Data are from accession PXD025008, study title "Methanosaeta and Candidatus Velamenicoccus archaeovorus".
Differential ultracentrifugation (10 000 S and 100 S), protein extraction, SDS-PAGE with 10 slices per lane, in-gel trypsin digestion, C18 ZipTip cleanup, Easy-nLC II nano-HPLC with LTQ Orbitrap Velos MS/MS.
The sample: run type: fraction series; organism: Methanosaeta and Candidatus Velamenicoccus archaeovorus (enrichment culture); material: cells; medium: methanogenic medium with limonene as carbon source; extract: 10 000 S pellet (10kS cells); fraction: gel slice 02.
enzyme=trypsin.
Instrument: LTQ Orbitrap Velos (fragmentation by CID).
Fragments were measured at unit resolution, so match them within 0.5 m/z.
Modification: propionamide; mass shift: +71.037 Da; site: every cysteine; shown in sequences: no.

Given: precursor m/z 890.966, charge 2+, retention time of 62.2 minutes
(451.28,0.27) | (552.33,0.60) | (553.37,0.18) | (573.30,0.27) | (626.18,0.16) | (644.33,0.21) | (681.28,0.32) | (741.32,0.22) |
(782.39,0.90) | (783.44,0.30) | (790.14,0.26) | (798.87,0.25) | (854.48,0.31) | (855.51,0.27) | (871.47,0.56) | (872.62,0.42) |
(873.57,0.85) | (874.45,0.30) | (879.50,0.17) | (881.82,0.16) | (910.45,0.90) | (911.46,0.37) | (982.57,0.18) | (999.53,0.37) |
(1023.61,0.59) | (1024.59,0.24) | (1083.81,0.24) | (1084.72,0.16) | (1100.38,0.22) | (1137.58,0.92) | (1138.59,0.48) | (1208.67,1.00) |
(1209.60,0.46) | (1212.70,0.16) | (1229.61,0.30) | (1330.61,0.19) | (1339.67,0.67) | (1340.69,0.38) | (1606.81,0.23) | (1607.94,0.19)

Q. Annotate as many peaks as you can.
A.
451.28  y3
552.33  y4
553.37  y4 isotope
573.30  b6
644.33  b7
681.28  y5
741.32  b8-NH3
782.39  y6
783.44  y6 isotope
790.14  y14-H2O²⁺
798.87  y14²⁺
854.48  b9-NH3
871.47  b9
881.82  precursor-H2O²⁺
910.45  y7
911.46  y7 isotope
982.57  b10-NH3
999.53  b10
1023.61  y8
1024.59  y8 isotope
1137.58  y9
1138.59  y9 isotope
1208.67  y10
1209.60  y10 isotope
1229.61  b12
1330.61  b13
1339.67  y11
1340.69  y11 isotope
1606.81  b15
1607.94  b15 isotope

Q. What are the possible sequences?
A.
1. ALSGLMANLQTETYIR (prob. 0.99)

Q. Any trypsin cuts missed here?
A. The peptide contains none.

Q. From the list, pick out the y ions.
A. y3, y4, y5, y6, y7, y8, y9, y10, y11 and y14.